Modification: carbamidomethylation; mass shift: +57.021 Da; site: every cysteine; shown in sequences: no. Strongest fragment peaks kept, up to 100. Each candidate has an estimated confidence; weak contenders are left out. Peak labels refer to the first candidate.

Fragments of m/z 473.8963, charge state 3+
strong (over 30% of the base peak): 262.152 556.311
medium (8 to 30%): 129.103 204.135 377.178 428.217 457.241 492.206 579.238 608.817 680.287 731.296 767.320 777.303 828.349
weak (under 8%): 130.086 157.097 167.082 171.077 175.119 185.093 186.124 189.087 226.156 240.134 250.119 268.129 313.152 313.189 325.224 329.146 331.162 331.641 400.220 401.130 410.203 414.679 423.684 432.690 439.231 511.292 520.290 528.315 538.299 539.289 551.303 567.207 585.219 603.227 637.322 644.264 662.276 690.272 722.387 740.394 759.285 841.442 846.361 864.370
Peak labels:
| m/z | ion |
|---|---|
| 175.119 | y1 |
| 262.152 | y2 |
| 377.178 | y3 |
| 492.206 | y4 |
| 579.238 | y5 |
| 680.287 | y6 |
| 767.320 | y7 |
| 864.370 | y8 |
| 432.690 | y8++ |
| 226.156 | b2 |
| 313.189 | b3 |
| 157.097 | b3++ |
| 400.220 | b4 |
| 457.241 | b5 |
| 556.311 | b6 |
| 740.394 | b8 |
| 841.442 | b9 |
| 662.276 | y6-H2O |
| 331.641 | y6-H2O++ |
| 846.361 | y8-H2O |
| 423.684 | y8-H2O++ |
| 439.231 | b5-H2O |
| 538.299 | b6-H2O |
| 539.289 | b6-NH3 |
| 722.387 | b8-H2O |
| 528.315 | a6 |
| 167.082 | internal PS-H2O |
| 171.077 | internal ST-H2O |
| 185.093 | internal PS |
| 189.087 | internal ST |
| 329.146 | internal PSSG |
| 331.162 | internal SSGV |
| 428.217 | internal PSSGV |
| 603.227 | internal PSTSDD |
Putative IDs: {"KPSSGVPSTSDDSR": "very high"}
PTMs: none
Molecular formula: C56H94N18O25
Monoisotopic mass: 1418.6638 Da
Explained intensity: 75%
Backbone bonds with an ion: 12 of 13
Protein match: Zinc finger CCHC-type and RNA-binding motif-containing protein 1 (ZCRB1, Q8TBF4)
Protein's organism: Homo sapiens
Observed mass: 1418.667 Da
Residues whose order the peaks leave open: K1-P2

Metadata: Organism(s): Homo sapiens. The fragmentation method was HCD.